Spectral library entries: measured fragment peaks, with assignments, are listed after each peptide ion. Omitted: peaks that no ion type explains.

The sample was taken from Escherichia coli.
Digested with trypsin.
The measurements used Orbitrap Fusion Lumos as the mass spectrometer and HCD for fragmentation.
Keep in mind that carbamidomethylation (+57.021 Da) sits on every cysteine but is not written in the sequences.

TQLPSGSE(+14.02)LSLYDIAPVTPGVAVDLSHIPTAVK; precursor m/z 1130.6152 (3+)
169.134 5 internal-PV-CO
197.129 7 internal-PV
230.114 85 b2
254.151 5 internal-PGV
298.177 18 internal-LPS
325.189 4 b3-H2O
343.199 41 b3
369.215 7 internal-APVT
515.321 38 y5
585.290 10 internal-PSGSE(+14.02)L
628.405 6 y6
654.312 4 b7-NH3
671.339 4 b7
752.434 35 y15^2
765.465 5 y7
802.958 19 y16^2
814.397 6 b8
852.497 7 y8
901.018 50 y18^2
909.471 5 b9-H2O
927.482 13 b9
936.537 28 y19^2
965.582 7 y9
993.079 7 y20^2
1014.514 5 b10
1016.552 42 y30^3
1016.887 96 y30^3 13C
1050.593 11 y21^2
1051.095 17 y21^2 13C
1054.248 16 y31^3
1054.581 43 y31^3 13C
1080.609 13 y10
1109.589 5 b11-H2O
1124.935 13 parent-NH3^3
1127.599 9 b11
1179.677 8 y11
1188.667 7 y23^2
1232.184 16 y24^2
1232.686 28 y24^2 13C
1250.715 18 y12
1288.722 8 y25^2
1290.665 9 b12
1405.690 10 b13
1406.806 4 y14
1503.859 49 y15
1515.821 5 y30-NH3^2
1518.774 9 b14
1524.324 44 y30^2
1524.826 100 y30^2 13C
1571.803 5 b15-H2O
1580.866 8 y31^2
1581.367 17 y31^2 13C
1589.812 15 b15
1590.813 16 b15 13C
1604.907 11 y16
1801.027 31 y18
1872.064 7 y19
Certainty: highly likely